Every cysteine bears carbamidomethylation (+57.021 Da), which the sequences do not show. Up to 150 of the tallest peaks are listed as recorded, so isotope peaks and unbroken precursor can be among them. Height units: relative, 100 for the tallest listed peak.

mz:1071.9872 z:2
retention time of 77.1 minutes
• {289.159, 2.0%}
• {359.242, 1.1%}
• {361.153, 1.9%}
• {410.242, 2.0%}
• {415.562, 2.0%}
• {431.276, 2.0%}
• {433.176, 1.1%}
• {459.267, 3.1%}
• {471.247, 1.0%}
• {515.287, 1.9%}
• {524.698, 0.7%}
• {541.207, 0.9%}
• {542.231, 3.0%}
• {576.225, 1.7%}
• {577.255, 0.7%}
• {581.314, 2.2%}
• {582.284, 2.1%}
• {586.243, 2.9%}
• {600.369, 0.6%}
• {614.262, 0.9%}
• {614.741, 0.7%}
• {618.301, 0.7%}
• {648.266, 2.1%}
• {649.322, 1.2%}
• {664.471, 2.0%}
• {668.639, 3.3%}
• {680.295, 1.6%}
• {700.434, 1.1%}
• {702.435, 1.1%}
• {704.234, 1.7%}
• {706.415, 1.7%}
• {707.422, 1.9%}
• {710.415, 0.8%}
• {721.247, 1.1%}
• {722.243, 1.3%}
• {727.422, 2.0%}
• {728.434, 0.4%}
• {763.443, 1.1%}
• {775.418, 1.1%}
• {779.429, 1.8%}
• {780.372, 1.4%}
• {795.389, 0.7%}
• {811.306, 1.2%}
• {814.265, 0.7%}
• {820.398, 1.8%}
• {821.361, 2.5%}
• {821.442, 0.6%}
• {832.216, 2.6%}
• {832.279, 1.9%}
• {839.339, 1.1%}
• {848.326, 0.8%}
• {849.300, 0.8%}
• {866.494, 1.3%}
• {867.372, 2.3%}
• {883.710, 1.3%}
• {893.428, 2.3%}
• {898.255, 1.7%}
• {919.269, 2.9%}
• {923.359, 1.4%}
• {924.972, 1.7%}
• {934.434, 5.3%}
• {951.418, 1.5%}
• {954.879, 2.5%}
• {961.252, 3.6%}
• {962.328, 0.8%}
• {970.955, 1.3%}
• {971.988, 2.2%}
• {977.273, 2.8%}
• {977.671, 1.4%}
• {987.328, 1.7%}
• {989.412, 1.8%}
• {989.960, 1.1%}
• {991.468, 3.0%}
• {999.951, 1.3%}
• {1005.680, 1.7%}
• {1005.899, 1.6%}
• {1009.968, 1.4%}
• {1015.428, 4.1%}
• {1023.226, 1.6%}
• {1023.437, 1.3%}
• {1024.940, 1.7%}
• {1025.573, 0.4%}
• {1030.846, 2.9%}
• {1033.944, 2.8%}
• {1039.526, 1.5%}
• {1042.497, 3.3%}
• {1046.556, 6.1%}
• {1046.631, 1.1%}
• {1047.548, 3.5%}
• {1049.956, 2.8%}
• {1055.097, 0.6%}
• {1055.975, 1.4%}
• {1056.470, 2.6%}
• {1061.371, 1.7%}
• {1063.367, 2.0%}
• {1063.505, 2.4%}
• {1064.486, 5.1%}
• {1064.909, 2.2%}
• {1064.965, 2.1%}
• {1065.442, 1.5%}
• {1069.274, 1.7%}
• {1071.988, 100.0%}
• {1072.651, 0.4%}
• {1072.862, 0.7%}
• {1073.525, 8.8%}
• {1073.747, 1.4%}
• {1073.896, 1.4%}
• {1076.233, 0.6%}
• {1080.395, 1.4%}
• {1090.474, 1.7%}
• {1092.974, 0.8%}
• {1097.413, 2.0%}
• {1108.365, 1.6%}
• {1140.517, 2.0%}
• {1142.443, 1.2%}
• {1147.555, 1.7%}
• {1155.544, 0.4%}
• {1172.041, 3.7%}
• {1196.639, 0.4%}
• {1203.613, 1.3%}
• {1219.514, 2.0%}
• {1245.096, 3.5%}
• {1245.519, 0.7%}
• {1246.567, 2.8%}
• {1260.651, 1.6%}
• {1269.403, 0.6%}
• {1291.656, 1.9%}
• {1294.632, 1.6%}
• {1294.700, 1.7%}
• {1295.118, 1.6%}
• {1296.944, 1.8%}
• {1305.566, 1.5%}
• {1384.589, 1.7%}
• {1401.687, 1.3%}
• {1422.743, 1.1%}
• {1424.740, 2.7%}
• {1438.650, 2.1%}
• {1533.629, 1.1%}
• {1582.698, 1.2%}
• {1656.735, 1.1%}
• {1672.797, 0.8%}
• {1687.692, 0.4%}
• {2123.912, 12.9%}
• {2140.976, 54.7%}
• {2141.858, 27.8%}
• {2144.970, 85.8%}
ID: ESTDCQQTFPQDIYAALR
Chance of being right: 0.60
Fragment matches: {"359.24": "y(3)", "706.42": "y(6)", "721.25": "b(6)", "821.44": "y(7)", "832.28": "b(7)-NH3", "849.30": "b(7)", "1046.56": "y(9)", "1071.99": "precursor²⁺", "1080.40": "b(9)-NH3", "1097.41": "b(9)", "1294.70": "y(11)", "1422.74": "y(12)", "1533.63": "b(13)-NH3"}

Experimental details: The proteins were cleaved with trypsin. MS instrument: timsTOF Pro.